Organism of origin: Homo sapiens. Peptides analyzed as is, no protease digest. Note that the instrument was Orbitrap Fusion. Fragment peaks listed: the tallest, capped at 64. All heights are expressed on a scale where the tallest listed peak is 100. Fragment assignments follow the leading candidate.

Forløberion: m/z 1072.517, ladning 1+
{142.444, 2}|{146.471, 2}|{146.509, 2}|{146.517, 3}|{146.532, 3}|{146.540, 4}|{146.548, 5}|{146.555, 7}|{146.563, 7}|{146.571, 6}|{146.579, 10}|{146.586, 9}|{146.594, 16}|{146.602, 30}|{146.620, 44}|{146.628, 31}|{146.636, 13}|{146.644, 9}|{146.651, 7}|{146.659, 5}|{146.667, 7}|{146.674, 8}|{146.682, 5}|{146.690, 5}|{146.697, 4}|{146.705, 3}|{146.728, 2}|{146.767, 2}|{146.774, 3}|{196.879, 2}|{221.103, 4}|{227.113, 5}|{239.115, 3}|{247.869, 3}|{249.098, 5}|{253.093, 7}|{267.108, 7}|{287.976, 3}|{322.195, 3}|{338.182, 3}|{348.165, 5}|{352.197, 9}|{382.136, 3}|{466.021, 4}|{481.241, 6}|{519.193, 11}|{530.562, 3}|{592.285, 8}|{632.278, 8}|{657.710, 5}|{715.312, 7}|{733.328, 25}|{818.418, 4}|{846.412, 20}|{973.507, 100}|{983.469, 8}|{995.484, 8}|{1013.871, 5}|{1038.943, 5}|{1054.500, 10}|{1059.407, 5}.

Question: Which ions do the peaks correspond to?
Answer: 227.113 y2 +HA, 592.285 y5 +HDL, 352.197 b3 +TIH, 481.241 b4 +E, 733.328 b6 +HD, 846.412 b7 +L, 983.469 b8 +H, 715.312 b6-H2O, 818.418 a7, 1054.500 precursor-H2O

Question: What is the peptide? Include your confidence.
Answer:
#1 TIHEHDLHA, secure

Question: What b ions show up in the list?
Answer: b3, b4, b6, b7 and b8.